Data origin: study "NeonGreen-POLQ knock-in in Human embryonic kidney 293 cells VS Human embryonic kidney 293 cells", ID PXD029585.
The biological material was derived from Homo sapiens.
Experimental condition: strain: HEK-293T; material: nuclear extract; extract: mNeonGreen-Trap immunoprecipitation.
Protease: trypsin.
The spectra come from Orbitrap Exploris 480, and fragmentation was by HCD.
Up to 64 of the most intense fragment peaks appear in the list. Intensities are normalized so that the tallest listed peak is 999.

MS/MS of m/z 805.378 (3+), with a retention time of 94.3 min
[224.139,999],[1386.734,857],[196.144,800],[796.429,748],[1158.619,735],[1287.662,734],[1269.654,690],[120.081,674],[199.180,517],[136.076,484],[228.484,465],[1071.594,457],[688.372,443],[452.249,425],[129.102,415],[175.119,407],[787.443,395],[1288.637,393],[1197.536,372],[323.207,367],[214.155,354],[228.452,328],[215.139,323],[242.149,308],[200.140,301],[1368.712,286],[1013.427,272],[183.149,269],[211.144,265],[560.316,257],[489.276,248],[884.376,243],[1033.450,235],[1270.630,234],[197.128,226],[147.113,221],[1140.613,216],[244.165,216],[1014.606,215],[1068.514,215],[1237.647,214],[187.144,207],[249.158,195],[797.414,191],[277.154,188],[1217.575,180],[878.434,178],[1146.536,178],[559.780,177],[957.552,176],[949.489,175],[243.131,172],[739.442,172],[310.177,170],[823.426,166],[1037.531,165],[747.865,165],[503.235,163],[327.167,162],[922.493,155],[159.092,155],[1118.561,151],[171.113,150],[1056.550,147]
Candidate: LEEENRDFLAALEDAMEQYK 0.90
Molecular formula: C104H160N26O38S; Monoisotopic mass: 2413.1108 Da; Share of listed intensity explained: 22%; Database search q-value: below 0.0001; Source protein: Kinesin-like protein KIF7 (KIF7, Q2M1P5); Protein positions: 499-518; Measured neutral mass: 2413.112 Da
Annotated peaks:
120.081 immonium F
136.076 immonium Y
129.102 y(1)-H2O
1288.637 b(11)
1197.536 y(10)
215.139 a(2)
1013.427 y(8)
884.376 y(7)
1033.450 b(8)
1270.630 b(11)-H2O
147.113 y(1)
1217.575 b(10)
1146.536 b(9)
243.131 b(2)
310.177 y(2)